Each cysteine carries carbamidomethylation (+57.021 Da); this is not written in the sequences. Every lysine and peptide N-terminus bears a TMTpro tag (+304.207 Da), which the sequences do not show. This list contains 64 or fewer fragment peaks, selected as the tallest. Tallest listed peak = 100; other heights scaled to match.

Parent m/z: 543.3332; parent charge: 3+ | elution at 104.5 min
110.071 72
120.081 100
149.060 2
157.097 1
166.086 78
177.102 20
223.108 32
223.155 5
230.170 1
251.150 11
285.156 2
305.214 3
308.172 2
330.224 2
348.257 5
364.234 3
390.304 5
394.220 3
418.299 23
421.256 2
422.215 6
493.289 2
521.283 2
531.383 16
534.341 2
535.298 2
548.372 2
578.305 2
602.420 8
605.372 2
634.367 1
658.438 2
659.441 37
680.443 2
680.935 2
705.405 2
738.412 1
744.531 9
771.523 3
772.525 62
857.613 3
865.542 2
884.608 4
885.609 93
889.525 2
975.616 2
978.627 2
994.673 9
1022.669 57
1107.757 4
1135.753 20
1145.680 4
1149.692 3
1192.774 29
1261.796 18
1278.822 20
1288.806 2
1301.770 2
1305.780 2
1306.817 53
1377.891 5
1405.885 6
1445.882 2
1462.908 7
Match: ILAGILHLGNVGF [0.99]
PTMs: only the fixed ones | Formula: C71[13C]7H127N17[15N]2O18 | Calculated mass: 1626.9782 Da | Precursor error: -0.3 ppm | Intensity explained: 89% | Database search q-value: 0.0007 | Protein match: Unconventional myosin-Va (Myo5a, Q9QYF3) | Protein's organism: Rattus norvegicus | Observed mass: 1626.978 Da | Specificity: one end was not made by the enzyme
Marked peaks: 110.07 Imm-H; 120.08 Imm-F; 157.10 internal VG; 166.09 y1; 223.11 y2; 223.16 internal LH-CO; 251.15 internal LH; 285.16 internal LGN; 305.21 tag ion; 308.17 internal HLG; 364.23 internal ILH; 390.30 a1; 418.30 b1; 421.26 internal GILH; 422.22 internal HLGN; 531.38 b2; 602.42 b3; 659.44 b4; 744.53 a5; 772.53 b5; 857.61 a6; 885.61 b6; 994.67 a7; 1022.67 b7; 1107.76 a8; 1135.75 b8; 1192.77 b9; 1278.82 a10; 1288.81 b10-H2O; 1306.82 b10; 1377.89 a11; 1405.89 b11; 1445.88 b12-NH3; 1462.91 b12

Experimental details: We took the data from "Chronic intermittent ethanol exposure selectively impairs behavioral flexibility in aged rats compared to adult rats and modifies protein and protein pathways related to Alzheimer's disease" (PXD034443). This sample is of Rattus norvegicus origin. Experimental condition: material: hippocampus; time: aged (70 weeks old at start); tmt mix: ethanol gavage and water gavage rats; fraction: 8. Proteins were proteolysed with trypsin. The experiment used Q Exactive HF as its mass spectrometer.